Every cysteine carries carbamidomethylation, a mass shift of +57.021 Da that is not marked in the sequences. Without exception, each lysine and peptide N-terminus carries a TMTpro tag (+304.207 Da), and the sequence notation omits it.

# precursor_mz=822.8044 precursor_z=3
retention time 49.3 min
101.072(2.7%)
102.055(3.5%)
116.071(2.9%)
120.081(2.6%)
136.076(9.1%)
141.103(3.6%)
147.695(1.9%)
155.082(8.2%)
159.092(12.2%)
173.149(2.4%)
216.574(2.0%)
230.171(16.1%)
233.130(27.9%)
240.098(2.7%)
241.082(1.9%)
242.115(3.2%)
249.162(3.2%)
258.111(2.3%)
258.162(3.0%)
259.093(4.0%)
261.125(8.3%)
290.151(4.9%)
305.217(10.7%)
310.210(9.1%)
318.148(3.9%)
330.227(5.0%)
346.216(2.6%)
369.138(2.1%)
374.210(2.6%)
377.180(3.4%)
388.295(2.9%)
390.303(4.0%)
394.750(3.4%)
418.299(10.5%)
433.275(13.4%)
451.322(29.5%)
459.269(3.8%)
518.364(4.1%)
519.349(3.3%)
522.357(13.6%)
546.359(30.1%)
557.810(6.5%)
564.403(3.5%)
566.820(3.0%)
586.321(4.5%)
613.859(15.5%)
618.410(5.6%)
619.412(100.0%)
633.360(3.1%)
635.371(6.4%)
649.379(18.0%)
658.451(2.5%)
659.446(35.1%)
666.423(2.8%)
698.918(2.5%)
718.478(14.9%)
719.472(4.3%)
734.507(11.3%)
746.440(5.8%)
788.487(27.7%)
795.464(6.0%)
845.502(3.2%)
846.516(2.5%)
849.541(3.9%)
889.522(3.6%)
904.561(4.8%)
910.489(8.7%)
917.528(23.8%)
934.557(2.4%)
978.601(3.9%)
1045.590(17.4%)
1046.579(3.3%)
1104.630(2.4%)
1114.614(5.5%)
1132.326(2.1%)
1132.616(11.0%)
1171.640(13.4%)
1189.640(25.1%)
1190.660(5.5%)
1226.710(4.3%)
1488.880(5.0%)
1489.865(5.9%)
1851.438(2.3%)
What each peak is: imm Q = 101.07 | imm E = 102.06 | imm Y = 136.08 | int. GP = 155.08 | imm W = 159.09 | int. PY-CO = 233.13 | int. EQ-H2O = 240.10 | int. EE-H2O = 241.08 | int. SGP = 242.12 | int. EQ = 258.11 | int. EE = 259.09 | int. PY = 261.13 | cleaved tag = 305.22 | y_3^2 = 310.21 | int. GPY = 318.15 | int. PYI = 374.21 | b_1 = 433.28 | y_1 = 451.32 | a_2 = 518.36 | y_2 = 522.36 | b_2 = 546.36 | y_3 = 619.41 | b_3 = 659.45 | y_4 = 718.48 | b_4 = 788.49 | y_5 = 904.56 | b_5 = 917.53 | b_6 = 1045.59 | a_7 = 1104.63 | b_7-H2O = 1114.61 | b_7 = 1132.62 | b_8-H2O = 1171.64 | b_8 = 1189.64
Best match: QIIEEQSGPYIWVPAK, secure, 99%
PTMs: only the fixed ones
Molecular formula: C103[13C]14H182N22[15N]4O31
Calculated mass: 2465.3815 Da
Precursor error: +4.0 ppm
Source protein: Disks large homolog 1 (Dlg1, Q811D0)
Neutral mass: 2465.391 Da
Residues whose order the peaks leave open: P9-I11

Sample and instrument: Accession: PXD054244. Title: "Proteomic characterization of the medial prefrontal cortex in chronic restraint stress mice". Sample origin: Mus musculus. Experimental condition: material: medial prefrontal cortex. Cleaved with trypsin. Acquisition instrument: Orbitrap Fusion Lumos.